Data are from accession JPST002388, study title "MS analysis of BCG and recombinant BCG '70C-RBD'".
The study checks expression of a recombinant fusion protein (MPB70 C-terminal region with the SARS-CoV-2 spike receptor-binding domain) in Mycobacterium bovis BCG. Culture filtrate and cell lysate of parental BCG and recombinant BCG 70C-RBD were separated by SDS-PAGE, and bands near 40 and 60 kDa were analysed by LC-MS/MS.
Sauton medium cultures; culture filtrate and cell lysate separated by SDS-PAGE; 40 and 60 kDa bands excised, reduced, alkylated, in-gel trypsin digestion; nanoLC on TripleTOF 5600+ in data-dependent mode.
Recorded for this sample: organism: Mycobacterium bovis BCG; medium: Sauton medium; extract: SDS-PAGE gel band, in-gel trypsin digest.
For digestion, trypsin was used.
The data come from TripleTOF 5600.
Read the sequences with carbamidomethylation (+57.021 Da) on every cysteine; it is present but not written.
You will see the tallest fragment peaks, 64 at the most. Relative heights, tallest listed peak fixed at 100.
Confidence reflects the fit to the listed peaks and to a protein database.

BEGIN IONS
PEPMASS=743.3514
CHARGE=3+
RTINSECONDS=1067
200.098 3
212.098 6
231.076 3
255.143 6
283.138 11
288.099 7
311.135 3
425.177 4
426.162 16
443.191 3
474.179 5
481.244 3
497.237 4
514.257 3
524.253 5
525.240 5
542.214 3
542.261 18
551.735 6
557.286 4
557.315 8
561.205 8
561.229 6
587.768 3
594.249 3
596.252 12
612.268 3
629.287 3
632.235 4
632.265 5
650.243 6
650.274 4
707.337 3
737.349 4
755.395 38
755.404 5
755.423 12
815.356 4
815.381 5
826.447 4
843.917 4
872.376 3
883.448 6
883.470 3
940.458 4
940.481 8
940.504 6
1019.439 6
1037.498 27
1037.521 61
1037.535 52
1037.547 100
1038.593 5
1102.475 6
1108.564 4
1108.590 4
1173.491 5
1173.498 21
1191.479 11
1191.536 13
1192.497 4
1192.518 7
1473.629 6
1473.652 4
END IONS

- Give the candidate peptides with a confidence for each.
  QAQDVSWGM[Oxidation]TAPGGAPTPVADR
Match probability: 0.99

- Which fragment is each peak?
  y5 557.315
y7 +PT 755.404
y8 +A 826.447
y9 +G 883.470
y10 +G 940.481
y11 +P 1037.535
y12 +A 1108.564
y15(2+) +GM[Oxidation]T 707.337
b4 443.191
b5 +V 542.261
b6 +S 629.287
b7 +W 815.356
b8 +G 872.376
b9 +M[Oxidation] 1019.439
b15 1473.652
b3-NH3 311.135
b4-H2O 425.177
b4-NH3 426.162
b5-H2O 524.253
b5-NH3 525.240
b6-NH3 612.268
b10-H2O 1102.475
b11-H2O 1173.498
precursor-H2O(3+) 737.349
internal APGG 283.138
internal PGGAPT 481.244

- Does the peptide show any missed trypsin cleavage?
  No missed cleavages.